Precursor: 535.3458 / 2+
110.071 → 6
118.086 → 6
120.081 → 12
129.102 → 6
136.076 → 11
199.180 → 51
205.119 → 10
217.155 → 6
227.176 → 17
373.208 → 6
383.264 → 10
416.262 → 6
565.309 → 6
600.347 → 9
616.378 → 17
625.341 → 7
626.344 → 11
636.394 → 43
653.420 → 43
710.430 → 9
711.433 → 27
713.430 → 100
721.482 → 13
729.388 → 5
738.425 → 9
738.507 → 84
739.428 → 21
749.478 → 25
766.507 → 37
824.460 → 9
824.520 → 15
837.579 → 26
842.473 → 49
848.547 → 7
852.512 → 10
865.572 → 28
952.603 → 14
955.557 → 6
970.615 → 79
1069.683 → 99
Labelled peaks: 118.086 = y1+ +V, 205.119 = y2+ +S, 653.420 = b5+, 766.507 = b6+ +I, 865.572 = b7+ +V, 952.603 = b8+ +S, 636.394 = b5-NH3+, 749.478 = b6-NH3+, 848.547 = b7-NH3+, 738.507 = a6+, 837.579 = a7+, 1069.683 = parent+
Suggested sequence: RRLLNIVSV [confident, 98%]
Monoisotopic mass: 1068.6768 Da; Mass error: +0.3 ppm; Source protein: Kinase D-interacting substrate of 220 kDa (KIDINS220, Q9ULH0); Location: 940-948; Precursor neutral mass: 1068.677 Da; Order not fixed by the main ion series: R1-N5

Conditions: The sample was sourced from Homo sapiens. Recorded for this sample: material: lung tumor tissue; clinical group: non-small cell lung carcinoma; extract: MHC class I immunoprecipitation (W6/32), eluted peptides. No protease digestion was performed before the peptides were measured. The instrument in this experiment was orbitrap.